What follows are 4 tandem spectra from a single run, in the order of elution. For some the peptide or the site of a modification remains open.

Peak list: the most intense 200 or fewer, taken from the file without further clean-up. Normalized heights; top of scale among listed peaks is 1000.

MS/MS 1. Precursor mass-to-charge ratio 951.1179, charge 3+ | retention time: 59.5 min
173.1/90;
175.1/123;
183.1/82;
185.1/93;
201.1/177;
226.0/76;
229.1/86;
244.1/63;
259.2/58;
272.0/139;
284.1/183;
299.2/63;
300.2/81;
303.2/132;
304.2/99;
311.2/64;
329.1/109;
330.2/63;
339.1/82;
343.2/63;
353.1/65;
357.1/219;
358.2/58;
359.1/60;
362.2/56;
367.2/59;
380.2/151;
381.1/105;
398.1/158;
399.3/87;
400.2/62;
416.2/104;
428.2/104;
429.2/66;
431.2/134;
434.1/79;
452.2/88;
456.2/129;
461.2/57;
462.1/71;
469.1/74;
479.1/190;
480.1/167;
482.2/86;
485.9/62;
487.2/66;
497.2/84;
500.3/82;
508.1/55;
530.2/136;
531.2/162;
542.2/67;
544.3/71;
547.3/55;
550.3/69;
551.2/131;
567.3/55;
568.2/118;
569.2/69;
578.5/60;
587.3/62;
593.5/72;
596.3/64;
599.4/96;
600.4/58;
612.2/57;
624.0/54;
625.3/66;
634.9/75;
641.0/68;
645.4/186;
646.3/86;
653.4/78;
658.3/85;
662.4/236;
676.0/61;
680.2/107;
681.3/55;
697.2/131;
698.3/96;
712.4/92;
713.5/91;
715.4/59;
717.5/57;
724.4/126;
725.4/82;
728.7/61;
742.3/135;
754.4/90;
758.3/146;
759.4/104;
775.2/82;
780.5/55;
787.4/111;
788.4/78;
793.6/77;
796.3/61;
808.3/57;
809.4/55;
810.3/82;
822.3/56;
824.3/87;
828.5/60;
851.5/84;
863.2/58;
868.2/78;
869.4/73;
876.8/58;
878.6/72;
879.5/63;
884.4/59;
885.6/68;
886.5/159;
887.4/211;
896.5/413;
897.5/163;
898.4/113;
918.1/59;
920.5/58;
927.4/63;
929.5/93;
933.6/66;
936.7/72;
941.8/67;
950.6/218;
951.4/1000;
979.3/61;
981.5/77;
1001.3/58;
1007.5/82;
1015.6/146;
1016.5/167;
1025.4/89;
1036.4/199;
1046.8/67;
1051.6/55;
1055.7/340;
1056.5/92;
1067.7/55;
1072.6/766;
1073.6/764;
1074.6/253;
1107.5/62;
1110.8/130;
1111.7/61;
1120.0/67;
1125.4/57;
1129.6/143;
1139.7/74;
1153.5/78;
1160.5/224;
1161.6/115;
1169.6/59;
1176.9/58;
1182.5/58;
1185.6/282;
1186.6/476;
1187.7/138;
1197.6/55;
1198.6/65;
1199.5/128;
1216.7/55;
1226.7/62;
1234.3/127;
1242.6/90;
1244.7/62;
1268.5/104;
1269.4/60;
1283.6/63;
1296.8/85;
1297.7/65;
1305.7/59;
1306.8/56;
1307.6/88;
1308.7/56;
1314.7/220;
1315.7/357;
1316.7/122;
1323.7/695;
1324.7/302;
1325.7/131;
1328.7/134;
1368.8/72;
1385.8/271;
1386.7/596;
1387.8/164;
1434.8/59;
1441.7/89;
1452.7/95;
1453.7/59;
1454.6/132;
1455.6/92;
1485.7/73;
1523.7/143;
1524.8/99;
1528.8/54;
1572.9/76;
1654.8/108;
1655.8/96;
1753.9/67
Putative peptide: EAALN[Deamidated]NQPMQVMAEPSNEPSPALFHK
Reliability: strong
Alternatives: EAALNNQ[Deamidated]PMQVMAEPSNEPSPALFHK (very weak)
Precursor mass error: +0.1 ppm
Backbone bonds with an ion: 19 of 25
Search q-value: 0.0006
Taxon: Homo sapiens
Measured neutral mass: 2850.332 Da
Marked peaks, taking the likeliest candidate: a2 at 173.1, b2-H2O at 183.1, b2 at 201.1, a3 at 244.1, b3 at 272.0, y2 at 284.1, b4-H2O at 367.2, y3 at 431.2, b5 at 500.3, y4 at 544.3, b6-H2O at 596.3, y12^2 at 662.4, y6 at 712.4, b7-H2O at 724.4, b7 at 742.3, b8-NH3 at 822.3, y8 at 896.5, y8 iso1 at 897.5, y17^2 at 941.8, y9 at 1025.4, y19^2 at 1055.7, y10 at 1139.7, a11 at 1169.6, y21^2 at 1176.9, b11 at 1197.6, y11 at 1226.7, y22^2 at 1234.3, y12-H2O at 1305.7, y12 at 1323.7, y12 iso1 at 1324.7, b12 at 1328.7, y13-H2O at 1434.8, y13 at 1452.7, y13 iso1 at 1453.7, y14 at 1523.7, y14 iso1 at 1524.8, b14 at 1528.8, y15 at 1654.8, y15 iso1 at 1655.8, y16 at 1753.9

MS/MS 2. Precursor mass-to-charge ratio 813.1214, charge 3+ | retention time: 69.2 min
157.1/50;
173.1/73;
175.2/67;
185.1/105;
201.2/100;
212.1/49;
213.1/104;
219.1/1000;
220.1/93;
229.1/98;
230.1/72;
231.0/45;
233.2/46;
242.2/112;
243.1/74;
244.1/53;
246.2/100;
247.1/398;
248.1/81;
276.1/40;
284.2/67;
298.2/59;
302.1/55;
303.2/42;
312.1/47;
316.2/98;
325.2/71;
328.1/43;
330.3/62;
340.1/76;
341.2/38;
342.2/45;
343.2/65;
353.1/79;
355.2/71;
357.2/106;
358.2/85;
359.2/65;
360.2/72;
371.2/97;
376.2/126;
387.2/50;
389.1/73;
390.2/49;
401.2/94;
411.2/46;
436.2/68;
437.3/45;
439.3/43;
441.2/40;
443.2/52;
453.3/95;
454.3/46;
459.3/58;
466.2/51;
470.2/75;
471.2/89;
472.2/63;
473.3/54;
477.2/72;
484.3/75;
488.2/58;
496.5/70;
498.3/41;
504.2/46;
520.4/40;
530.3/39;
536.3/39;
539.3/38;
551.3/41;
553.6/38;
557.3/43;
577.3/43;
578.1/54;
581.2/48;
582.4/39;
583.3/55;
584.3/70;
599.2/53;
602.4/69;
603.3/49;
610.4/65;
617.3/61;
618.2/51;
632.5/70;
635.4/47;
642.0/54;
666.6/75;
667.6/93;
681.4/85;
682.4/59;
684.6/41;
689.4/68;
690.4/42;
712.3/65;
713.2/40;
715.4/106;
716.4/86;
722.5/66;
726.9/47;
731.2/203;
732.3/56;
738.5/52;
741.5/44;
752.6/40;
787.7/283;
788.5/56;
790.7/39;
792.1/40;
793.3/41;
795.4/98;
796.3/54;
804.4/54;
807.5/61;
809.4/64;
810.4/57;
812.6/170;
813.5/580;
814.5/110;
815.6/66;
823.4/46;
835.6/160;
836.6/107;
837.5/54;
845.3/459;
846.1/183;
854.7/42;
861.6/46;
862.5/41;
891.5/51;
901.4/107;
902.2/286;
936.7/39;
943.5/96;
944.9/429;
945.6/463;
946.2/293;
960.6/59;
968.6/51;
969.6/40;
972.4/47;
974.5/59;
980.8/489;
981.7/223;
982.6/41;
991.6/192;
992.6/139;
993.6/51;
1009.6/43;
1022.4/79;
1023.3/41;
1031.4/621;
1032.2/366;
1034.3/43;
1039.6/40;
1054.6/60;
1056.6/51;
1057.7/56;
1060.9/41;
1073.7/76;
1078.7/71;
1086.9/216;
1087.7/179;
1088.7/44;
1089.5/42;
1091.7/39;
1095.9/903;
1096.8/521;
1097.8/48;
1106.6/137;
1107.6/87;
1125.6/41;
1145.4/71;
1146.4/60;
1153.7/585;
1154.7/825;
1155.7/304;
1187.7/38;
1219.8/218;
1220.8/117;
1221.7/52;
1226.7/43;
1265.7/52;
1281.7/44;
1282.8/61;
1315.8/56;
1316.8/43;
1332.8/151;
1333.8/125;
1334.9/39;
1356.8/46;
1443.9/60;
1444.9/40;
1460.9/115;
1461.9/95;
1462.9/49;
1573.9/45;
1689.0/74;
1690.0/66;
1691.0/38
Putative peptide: FVETASIDIQIIDRPGPPQIVK picked at isotope +1
Reliability: moderate
Alternatives: FVETASIDIQ[Deamidated]IIDRPGPPQIVK (very weak)
Taxon: Homo sapiens
Measured neutral mass: 2436.342 Da (M+1 peak)
Marked peaks, taking the likeliest candidate: a2 at 219.1, b2-H2O or y2-NH3 at 229.1, y2 at 246.2, b2 at 247.1, b3 at 376.2, y5 at 584.3, b6 at 635.4, y6 at 681.4, y13^2 at 731.2, y7 at 738.5, y14^2 at 787.7, y8 at 835.6, y8 iso1 at 836.6, y15^2 at 845.3, y16^2 at 901.4, y17^2 at 944.9, y18^2 at 980.8, y9 at 991.6, y9 iso1 at 992.6, y19^2 at 1031.4, y20^2 at 1095.9, y10 at 1106.6, y10 iso1 at 1107.6, y11 at 1219.8, y11 iso1 at 1220.8, y12 at 1332.8, y12 iso1 at 1333.8, y13 at 1460.9, y13 iso1 at 1461.9, y14 at 1573.9, y15 at 1689.0, y15 iso1 at 1690.0

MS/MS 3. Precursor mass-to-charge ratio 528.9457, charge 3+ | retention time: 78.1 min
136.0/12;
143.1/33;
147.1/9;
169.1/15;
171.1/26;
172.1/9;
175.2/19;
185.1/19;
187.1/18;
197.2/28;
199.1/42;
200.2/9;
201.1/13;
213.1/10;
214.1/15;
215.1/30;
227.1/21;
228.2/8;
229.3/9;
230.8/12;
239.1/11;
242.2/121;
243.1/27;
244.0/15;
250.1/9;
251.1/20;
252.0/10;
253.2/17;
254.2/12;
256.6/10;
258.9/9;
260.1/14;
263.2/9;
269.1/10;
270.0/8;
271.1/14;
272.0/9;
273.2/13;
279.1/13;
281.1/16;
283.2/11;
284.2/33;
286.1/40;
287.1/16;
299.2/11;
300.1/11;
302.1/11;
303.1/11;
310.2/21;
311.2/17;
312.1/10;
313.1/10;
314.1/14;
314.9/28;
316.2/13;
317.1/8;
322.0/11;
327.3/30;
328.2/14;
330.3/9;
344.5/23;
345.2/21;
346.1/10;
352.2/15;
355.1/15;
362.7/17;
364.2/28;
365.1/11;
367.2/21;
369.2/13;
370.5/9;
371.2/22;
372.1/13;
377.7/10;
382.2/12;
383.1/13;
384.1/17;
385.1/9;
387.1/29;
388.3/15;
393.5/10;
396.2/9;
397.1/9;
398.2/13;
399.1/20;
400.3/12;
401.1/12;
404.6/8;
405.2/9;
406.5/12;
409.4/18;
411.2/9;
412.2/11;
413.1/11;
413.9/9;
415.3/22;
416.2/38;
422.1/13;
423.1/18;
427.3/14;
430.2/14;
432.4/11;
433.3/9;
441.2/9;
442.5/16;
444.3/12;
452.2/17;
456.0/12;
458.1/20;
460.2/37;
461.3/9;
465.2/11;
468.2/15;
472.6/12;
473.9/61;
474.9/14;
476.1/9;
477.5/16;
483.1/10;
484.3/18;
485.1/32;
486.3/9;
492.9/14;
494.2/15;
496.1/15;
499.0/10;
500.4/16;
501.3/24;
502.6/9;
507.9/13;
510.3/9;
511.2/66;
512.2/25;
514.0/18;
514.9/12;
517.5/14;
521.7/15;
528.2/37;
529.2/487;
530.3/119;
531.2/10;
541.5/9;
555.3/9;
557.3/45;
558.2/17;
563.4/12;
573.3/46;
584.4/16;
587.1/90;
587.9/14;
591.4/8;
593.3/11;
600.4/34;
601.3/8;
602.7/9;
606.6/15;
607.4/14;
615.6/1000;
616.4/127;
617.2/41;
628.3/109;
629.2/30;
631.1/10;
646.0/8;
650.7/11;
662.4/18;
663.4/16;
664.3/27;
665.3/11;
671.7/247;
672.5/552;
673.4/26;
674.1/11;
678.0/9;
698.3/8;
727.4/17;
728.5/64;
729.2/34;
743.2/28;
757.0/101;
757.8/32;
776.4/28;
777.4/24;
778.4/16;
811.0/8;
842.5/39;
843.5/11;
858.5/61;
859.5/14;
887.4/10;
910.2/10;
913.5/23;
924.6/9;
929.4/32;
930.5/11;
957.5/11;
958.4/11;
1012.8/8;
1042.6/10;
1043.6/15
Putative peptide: unidentified
Measured neutral mass: 1583.815 Da

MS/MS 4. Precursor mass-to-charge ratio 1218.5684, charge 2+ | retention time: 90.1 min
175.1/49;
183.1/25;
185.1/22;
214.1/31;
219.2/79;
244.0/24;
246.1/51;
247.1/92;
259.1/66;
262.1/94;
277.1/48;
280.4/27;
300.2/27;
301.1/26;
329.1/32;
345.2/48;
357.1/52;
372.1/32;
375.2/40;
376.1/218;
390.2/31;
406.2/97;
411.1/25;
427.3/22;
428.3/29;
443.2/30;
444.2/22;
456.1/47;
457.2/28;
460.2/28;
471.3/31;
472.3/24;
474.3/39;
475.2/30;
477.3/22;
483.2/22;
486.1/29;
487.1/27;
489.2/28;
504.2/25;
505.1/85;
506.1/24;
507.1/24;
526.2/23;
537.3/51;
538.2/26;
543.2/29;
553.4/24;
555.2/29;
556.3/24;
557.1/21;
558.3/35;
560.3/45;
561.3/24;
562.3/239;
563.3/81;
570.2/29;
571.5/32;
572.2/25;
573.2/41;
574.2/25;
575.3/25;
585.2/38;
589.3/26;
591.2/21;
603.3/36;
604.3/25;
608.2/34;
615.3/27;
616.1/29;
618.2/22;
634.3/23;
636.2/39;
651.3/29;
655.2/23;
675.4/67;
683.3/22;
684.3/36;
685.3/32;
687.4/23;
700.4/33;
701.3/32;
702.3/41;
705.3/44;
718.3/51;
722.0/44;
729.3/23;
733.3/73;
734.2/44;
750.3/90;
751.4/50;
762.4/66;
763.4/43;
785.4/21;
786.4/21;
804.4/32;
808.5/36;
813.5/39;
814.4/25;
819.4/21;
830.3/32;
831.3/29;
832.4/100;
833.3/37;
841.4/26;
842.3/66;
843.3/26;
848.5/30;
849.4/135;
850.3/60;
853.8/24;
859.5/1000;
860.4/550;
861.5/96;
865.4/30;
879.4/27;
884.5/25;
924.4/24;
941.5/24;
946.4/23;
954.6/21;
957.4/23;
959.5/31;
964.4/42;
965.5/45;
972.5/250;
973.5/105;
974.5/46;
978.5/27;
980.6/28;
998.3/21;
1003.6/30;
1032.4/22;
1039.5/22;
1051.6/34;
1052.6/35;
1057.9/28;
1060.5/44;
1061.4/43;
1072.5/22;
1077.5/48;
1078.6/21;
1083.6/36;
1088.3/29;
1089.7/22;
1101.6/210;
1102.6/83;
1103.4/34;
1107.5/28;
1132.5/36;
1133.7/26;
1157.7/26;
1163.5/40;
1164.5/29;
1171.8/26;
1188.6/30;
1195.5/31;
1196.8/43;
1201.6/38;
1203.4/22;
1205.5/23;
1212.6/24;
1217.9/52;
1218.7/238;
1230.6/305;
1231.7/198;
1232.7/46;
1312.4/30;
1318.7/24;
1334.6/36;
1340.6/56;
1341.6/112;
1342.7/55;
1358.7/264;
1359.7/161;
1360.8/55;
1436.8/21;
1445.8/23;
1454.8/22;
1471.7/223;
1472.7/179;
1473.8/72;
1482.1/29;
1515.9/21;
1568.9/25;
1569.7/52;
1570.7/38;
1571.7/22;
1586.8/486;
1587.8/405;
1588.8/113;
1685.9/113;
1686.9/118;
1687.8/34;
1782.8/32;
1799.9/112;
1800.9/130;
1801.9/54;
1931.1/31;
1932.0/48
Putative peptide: VFEEMNVDLQEELPSLWNSR picked at isotope +1
Reliability: weak
Alternatives: VFEEMN[Deamidated]VDLQEELPSLWNSR (very weak); VFEEMNVDLQ[Deamidated]EELPSLWNSR (very weak)
Taxon: Homo sapiens
Measured neutral mass: 2435.122 Da (M+1 peak)
Marked peaks, taking the likeliest candidate: y1 at 175.1, a2 at 219.2, b2 at 247.1, y2 at 262.1, y3 or b3 at 376.1, a4 at 477.3, b4 at 505.1, b4 iso1 at 506.1, y4 at 562.3, y4 iso1 at 563.3, b5-H2O at 618.2, b5 at 636.2, y5 at 675.4, b6-NH3 at 733.3, b6-NH3 iso1 at 734.2, b6 at 750.3, b6 iso1 at 751.4, y6 at 762.4, b7-NH3 at 832.4, b7-NH3 iso1 at 833.3, b7 at 849.4, b7 iso1 at 850.3, y7 at 859.5, y7 iso1 at 860.4, b8-H2O at 946.4, y8-H2O at 954.6, b8 at 964.4, y8 at 972.5, y8 iso1 at 973.5, b9-NH3 at 1060.5, b9 at 1077.5, b9 iso1 at 1078.6, y9-H2O at 1083.6, y9 at 1101.6, y9 iso1 at 1102.6, b10-NH3 at 1188.6, b10 at 1205.5, y10-H2O at 1212.6, y10 at 1230.6, y10 iso1 at 1231.7, b11 at 1334.6, y11-H2O at 1340.6, y11-NH3 at 1341.6, y11-NH3 iso1 at 1342.7, y11 at 1358.7, y11 iso1 at 1359.7, y12-NH3 at 1454.8, y12 at 1471.7, y12 iso1 at 1472.7, y13-NH3 at 1569.7, y13-NH3 iso1 at 1570.7, y13 at 1586.8, y13 iso1 at 1587.8, y14 at 1685.9, y14 iso1 at 1686.9, y15 at 1799.9, y15 iso1 at 1800.9

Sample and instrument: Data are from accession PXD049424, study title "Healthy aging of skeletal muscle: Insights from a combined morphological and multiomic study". Origin (species): Homo sapiens. Recorded for this sample: material: skeletal muscle biopsy; clinical group: healthy (no neuromuscular disorder); extract: whole tissue protein lysate, tryptic digest. Enzyme used for proteolysis: trypsin. MS/MS on Orbitrap Fusion Lumos, fragmentation by HCD. Low-resolution MS/MS; allow 0.5 m/z on fragment masses.